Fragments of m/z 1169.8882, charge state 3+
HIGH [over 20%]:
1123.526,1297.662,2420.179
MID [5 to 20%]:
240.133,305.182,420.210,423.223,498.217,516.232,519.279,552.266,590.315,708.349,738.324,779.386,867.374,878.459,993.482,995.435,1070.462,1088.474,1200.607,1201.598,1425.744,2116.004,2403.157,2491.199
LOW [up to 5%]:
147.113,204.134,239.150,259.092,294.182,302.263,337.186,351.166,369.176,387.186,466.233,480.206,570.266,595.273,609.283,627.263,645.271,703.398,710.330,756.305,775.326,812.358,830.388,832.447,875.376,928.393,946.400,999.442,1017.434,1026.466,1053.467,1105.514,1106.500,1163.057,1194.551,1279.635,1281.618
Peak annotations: {"y1": 147.113, "y2": 204.134, "internal AAP": 240.133, "b2": 259.092, "internal PPV": 294.182, "y3": 305.182, "internal AAPP": 337.186, "b3-H2O": 369.176, "b3": 387.186, "y4": 420.210, "internal PPVE": 423.223, "internal PPAAE": 466.233, "b4-H2O": 498.217, "b4": 516.232, "y5": 519.279, "internal PPVEE": 552.266, "y6": 590.315, "internal PPAAEE": 595.273, "internal PPVEEG": 609.283, "b5-H2O": 627.263, "b5": 645.271, "y7": 703.398, "b6-H2O": 756.305, "y8": 832.447, "b8-H2O": 928.393, "b8": 946.400, "b9": 1017.434, "b10-H2O": 1070.462, "b10": 1088.474, "b22-NH3^2+": 1194.551, "y12": 1200.607, "y23-H2O^2+": 1201.598, "y13-H2O": 1279.635, "y25^2+": 1281.618, "y13": 1297.662, "y14": 1425.744, "y23-NH3": 2403.157, "y23": 2420.179, "y24": 2491.199}
Top hit: EEKEEETAAAPPVEEGEEQKPPAAEELAVDTGK
Posterior probability: 0.99
Also possible: nothing close
PTMs: none | Theoretical neutral mass: 3506.6424 Da | Error: +0.1 ppm | Share of listed intensity explained: 68% | Bonds covered: 18 of 32 | Source protein: Nuclear receptor corepressor 2 (NCOR2, Q9Y618) | Location: 825-857 | Species: Homo sapiens | Observed mass: 3506.643 Da

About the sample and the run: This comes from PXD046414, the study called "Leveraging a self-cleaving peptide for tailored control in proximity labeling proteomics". The sample was taken from Homo sapiens. The enzyme used for digestion was trypsin. For these measurements the instrument was Q Exactive HF. These are deconvoluted peaks, so an ion of higher charge, the precursor included, can appear at its 1+ m/z.